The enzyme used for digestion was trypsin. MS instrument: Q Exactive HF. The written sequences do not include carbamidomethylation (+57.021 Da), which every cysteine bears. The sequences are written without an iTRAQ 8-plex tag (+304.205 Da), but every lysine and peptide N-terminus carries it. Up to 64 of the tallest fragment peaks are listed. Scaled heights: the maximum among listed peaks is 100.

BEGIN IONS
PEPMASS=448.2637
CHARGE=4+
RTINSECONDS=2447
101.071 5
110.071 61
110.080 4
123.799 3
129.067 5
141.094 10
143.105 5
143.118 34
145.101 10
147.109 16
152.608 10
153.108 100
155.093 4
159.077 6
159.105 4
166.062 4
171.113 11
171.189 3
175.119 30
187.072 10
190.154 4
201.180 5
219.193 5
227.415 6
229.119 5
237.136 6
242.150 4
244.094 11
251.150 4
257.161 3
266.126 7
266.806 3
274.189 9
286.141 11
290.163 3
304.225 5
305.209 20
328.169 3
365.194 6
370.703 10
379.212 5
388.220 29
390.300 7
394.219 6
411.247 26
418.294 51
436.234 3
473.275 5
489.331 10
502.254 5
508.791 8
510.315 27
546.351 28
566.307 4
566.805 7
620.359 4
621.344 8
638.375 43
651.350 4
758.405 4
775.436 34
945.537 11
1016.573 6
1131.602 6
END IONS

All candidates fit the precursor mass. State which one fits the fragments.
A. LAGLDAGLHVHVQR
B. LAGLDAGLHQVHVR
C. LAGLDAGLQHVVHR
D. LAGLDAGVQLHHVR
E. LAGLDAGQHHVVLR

Best fit: B
b and y ions matched to peaks: 14 for A, 17 for B, 15 for C, 13 for D and 11 for E.

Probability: 0.99
Explained peaks:
110.071,H immonium
418.294,b1
638.375,y5
143.118,int. GL-CO
775.436,y6
175.119,y1
388.220,y6(2+)
546.351,b3
510.315,y4
411.247,y3
171.113,int. GL
286.141,int. GLD
945.537,y8
244.094,int. DAG
187.072,int. DA
489.331,b2
274.189,y2
621.344,y5-NH3
508.791,y9(2+)
390.300,a1
266.126,int. HQ
159.077,int. DA-CO
237.136,int. VH
394.219,y3-NH3
1131.602,y10
1016.573,y9
365.194,int. HQV
229.119,int. LD
379.212,int. LHQ
473.275,y8(2+)
129.067,int. AG
502.254,int. HQVH
101.071,Q immonium
566.307,y10(2+)
251.150,int. LH
242.150,int. AGL
651.350,y12(2+)
758.405,y6-NH3
257.161,y2-NH3